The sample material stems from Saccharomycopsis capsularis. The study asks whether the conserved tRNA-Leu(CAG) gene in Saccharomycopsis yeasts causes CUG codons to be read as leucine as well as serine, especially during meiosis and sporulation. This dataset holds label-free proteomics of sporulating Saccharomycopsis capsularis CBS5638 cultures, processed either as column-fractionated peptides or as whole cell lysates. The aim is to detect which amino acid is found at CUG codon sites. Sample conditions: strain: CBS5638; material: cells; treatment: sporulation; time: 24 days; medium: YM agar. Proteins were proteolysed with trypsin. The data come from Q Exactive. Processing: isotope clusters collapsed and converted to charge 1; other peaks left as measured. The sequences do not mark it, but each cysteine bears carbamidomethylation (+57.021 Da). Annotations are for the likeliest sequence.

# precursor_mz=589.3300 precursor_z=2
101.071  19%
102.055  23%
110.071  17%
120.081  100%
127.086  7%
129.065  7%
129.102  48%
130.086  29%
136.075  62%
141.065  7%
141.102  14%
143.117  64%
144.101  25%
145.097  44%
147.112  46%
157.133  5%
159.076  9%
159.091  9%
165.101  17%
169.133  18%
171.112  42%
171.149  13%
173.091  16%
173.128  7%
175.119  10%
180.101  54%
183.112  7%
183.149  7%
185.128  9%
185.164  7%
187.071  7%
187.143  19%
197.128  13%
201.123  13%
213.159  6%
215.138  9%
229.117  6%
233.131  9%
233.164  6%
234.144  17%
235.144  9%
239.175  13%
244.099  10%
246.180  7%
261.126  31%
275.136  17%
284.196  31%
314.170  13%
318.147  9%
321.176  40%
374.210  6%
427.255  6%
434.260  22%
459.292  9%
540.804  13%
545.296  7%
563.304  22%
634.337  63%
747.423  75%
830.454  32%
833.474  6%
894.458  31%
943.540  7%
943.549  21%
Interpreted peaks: 147.112 (y(1) +K), 234.144 (y(2) +S), 321.176 (y(3) +S), 434.260 (y(4) +L), 563.304 (y(5) +Q(deam)), 634.337 (y(6) +A), 747.423 (y(7) +L), 894.458 (y(8) +M(ox)), 171.112 (b(2) +GL), 284.196 (b(3) +L), 129.102 (y(1)-H2O), 130.086 (y(1)-NH3), 545.296 (y(5)-H2O), 830.454 (y(8)-CH4SO), 943.540 (y(9)-CH4SO), 143.117 (a(2)), 314.170 (LAQ(deam) internal), 374.210 (LLM(ox) internal), 427.255 (LAQ(deam)L internal)
Ranked matches: {"GLLM(ox)LAQ(deam)LSSK": "very high"}
Modified residues: oxidation on M4 and deamidation on Q7 | Chemical formula: C51H92N12O17S | Theoretical neutral mass: 1176.6424 Da | Mass error: +2.6 ppm | Share of listed intensity explained: 44% | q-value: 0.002 | Measured neutral mass: 1176.645 Da | Residues the ladder does not order: G1-L2